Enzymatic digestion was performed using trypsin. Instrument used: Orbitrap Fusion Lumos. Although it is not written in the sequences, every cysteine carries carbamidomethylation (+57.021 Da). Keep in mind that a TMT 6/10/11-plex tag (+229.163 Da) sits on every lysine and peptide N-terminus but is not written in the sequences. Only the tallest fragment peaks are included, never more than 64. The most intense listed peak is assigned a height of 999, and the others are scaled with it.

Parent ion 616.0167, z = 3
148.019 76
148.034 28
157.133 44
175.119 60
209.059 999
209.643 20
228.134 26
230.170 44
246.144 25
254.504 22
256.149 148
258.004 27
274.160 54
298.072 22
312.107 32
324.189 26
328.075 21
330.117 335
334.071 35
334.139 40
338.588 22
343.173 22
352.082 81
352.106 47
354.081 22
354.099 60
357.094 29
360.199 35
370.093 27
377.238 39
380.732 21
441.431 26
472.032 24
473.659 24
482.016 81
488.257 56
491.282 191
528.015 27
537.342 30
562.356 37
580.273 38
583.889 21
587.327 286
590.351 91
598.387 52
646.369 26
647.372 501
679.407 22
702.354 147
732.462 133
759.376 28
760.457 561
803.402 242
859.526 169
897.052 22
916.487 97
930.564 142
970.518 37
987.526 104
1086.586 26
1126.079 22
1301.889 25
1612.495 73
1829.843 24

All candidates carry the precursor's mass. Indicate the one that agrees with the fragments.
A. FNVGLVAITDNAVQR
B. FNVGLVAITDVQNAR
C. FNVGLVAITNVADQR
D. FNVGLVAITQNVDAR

B - FNVGLVAITDVQNAR. Tally of matched b and y ions: 14 for A, 16 for B, 13 for C and 13 for D.

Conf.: 99%
Assigned peaks: 175.12 (y1); 228.13 (internal VQ); 230.17 (cleaved tag); 343.17 (y3-NH3); 360.20 (y3); 377.24 (b1); 488.26 (y4); 491.28 (b2); 562.36 (a3); 587.33 (y5); 590.35 (b3); 647.37 (b4); 702.35 (y6); 732.46 (a5); 760.46 (b5); 803.40 (y7); 859.53 (b6); 916.49 (y8); 930.56 (b7); 987.53 (y9); 1086.59 (y10)